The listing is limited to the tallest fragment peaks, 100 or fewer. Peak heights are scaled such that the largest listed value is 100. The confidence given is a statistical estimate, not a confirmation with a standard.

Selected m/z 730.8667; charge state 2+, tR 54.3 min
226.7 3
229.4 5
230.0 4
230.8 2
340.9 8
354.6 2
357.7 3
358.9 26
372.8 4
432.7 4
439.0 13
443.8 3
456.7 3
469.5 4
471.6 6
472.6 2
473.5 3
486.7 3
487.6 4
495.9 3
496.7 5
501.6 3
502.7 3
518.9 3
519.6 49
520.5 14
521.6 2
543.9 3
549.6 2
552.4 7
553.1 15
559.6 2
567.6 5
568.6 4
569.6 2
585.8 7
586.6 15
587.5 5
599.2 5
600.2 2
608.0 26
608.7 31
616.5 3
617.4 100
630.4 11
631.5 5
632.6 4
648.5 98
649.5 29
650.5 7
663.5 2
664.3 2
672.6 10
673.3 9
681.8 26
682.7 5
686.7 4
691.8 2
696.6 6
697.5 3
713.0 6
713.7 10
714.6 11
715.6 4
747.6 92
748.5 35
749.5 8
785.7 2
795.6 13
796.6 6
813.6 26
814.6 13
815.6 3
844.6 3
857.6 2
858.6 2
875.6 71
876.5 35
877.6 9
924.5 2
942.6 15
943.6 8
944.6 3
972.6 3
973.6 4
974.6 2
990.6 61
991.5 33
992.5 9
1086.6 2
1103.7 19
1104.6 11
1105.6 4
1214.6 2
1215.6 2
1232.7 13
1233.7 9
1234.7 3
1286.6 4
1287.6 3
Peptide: VEELDKVESQER (prob. 0.99)
Formula: C60H101N17O25
Theoretical neutral mass: 1459.7155 Da
Matched intensity: 64%
Cleavages seen: 8 of 11
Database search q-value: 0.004
Protein: DNA topoisomerase 2-beta (TOP2B, Q02880)
Measured neutral mass: 1459.719 Da
Matched peaks:
| m/z | ion |
|---|---|
| 519.6 | y_4 |
| 648.5 | y_5 |
| 747.6 | y_6 |
| 875.6 | y_7 |
| 990.6 | y_8 |
| 1103.7 | y_9 |
| 1232.7 | y_10 |
| 681.8 | y_11^2+ |
| 229.4 | b_2 |
| 586.6 | b_5 |
| 714.6 | b_6 |
| 813.6 | b_7 |
| 942.6 | b_8 |
| 630.4 | y_5-H2O |
| 857.6 | y_7-H2O |
| 858.6 | y_7-NH3 |
| 972.6 | y_8-H2O |
| 973.6 | y_8-NH3 |
| 1086.6 | y_9-NH3 |
| 608.0 | y_10-H2O^2+ |
| 672.6 | y_11-H2O^2+ |
| 696.6 | b_6-H2O |
| 795.6 | b_7-H2O |
| 520.5 | y_4 iso1 |
| 587.5 | b_5 iso1 |
| 649.5 | y_5 iso1 |
| 715.6 | b_6 iso1 |
| 748.5 | y_6 iso1 |
| 814.6 | b_7 iso1 |
| 876.5 | y_7 iso1 |
| 943.6 | b_8 iso1 |
| 974.6 | y_8-NH3 iso1 |
| 991.5 | y_8 iso1 |
| 1104.6 | y_9 iso1 |
| 1233.7 | y_10 iso1 |

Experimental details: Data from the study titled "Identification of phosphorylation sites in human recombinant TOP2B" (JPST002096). Sample from Homo sapiens. In vitro kinase assay, SDS-PAGE, TOP2B band excised; in-gel reduction (TCEP), alkylation (iodoacetamide), trypsin digestion; nano C18 LC, 60 min gradient; LTQ-Orbitrap Velos Pro, positive mode, top-10 data-dependent CID; Mascot phosphosite search. Experimental condition: strain: HEK293 (protein source); material: recombinant deubiquitinated TOP2B protein, gel band; treatment: none (ERK storage buffer); method: nano C18 LC-MS/MS, LTQ-Orbitrap Velos Pro, CID top-10. Peptides were produced with trypsin as the protease. Fragmentation mode: CID. MS2 resolution: low (0.5 m/z tolerance).